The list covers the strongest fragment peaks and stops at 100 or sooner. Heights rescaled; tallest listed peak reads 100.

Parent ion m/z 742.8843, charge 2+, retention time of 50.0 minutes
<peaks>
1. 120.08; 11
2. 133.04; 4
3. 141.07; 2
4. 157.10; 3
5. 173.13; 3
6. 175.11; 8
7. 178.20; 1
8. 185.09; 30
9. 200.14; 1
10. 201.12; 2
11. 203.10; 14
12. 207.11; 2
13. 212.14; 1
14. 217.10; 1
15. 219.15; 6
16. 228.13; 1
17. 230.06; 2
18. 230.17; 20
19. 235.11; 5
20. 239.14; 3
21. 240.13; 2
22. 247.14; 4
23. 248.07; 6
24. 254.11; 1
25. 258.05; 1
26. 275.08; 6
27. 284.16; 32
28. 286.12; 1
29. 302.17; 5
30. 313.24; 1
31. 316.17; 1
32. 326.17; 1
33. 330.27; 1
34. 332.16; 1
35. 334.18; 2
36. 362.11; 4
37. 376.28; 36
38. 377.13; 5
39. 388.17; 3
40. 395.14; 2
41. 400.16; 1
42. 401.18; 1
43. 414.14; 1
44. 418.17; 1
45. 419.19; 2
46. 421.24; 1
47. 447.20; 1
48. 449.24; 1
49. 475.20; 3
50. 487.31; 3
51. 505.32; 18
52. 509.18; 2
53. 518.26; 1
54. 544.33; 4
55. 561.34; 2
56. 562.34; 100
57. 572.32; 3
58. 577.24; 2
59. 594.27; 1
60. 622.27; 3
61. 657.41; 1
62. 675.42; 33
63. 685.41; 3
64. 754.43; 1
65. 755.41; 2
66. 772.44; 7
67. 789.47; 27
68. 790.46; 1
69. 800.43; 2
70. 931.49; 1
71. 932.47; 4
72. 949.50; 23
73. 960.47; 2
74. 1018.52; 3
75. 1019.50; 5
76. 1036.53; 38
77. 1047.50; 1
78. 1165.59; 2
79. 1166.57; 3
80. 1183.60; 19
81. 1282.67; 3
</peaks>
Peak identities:
376.28,y1
505.32,y2
562.34,y3
675.42,y4
789.47,y5
949.50,y6
1036.53,y7
1183.60,y8
1282.67,y9
203.10,b2
302.17,b3
449.24,b4
487.31,y2-H2O
544.33,y3-H2O
657.41,y4-H2O
772.44,y5-NH3
931.49,y6-H2O
932.47,y6-NH3
1018.52,y7-H2O
1019.50,y7-NH3
1165.59,y8-H2O
1166.57,y8-NH3
185.09,b2-H2O
284.16,b3-H2O
518.26,b5-H2O
175.11,a2
421.24,a4
173.13,int TV-CO
200.14,int NL-CO
201.12,int TV
207.11,int FS-CO
217.10,int FS-H2O
219.15,int VF-CO
228.13,int NL
230.06,int SC(cam)-H2O
235.11,int FS
247.14,int VF
248.07,int SC(cam)
275.08,int C(cam)N
316.17,int VFS-H2O
334.18,int VFS
362.11,int SC(cam)N
377.13,int FSC(cam)-H2O
388.17,int C(cam)NL
395.14,int FSC(cam)
475.20,int SC(cam)NL
509.18,int FSC(cam)N
120.08,imm F
133.04,imm C(cam)
230.17,cleaved tag
Top hit: TTVFSC(cam)NLGEK(tmt) [firm]
Modified residues: carbamidomethylation on C6 and a TMT 6/10/11-plex tag on K11
Calculated mass: 1483.7544 Da
Matched intensity: 91%
Cleavages seen: 9 of 10
Protein: Fatty acid-binding protein 5 (Fabp5, Q05816)
Location: 62-72
Stretches of unproven order: none

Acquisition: The biological source of the sample is Mus musculus. Recorded for this sample: run type: fraction series; material: liver; genotype: Hlcs floxed; time: 24 h fasted; tmt mix: eGFP-injected control and iCre-injected Hlcs liver knockout; fraction: 15. Cleaved with trypsin. The fragmentation method was HCD, and the measurements were made on Orbitrap Fusion Lumos.